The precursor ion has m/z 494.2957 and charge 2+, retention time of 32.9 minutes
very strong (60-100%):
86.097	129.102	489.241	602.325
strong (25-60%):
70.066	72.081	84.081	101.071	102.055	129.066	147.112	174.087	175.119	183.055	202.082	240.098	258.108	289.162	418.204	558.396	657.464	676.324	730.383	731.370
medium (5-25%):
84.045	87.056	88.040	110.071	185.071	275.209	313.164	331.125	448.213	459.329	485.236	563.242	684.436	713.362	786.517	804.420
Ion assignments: 129.102 is y1-H2O | 86.097 is imm L/I | 102.055 is imm E | 72.081 is imm V | 202.082 is b2 | 558.396 is y5 | 657.464 is y6 | 84.081 is imm K-NH3 | 147.112 is y1 | 174.087 is a2 | 87.056 is a1 | 84.045 is imm E-H2O | 459.329 is y4 | 275.209 is y2 | 331.125 is b3 | 786.517 is y7
Putative peptide: NSEVVAIKK (confidence 99%)
Modifications: none
Chemical formula: C43H78N12O14
Calculated monoisotopic mass: 986.5760 Da
Explained intensity: 39%
Bonds covered: 6 of 8
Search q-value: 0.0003
Measured neutral mass: 986.577 Da
Order not fixed by the main ion series: N1-S2, A6-I7

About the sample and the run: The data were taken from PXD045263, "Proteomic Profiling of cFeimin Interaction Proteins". Taxonomy: Homo sapiens. Conditions of this sample: strain: HSkMC; material: skeletal muscle cells; genotype: overexpression of Flag-tagged cFeimin; treatment: adenoviral infection; bait Flag-cFeimin; time: 48 h differentiation; extract: anti-Flag (DYKDDDK) agarose pull-down; fraction: gel region 75-150 kDa. The proteins were cleaved with trypsin. Instrument: Orbitrap Fusion, HCD.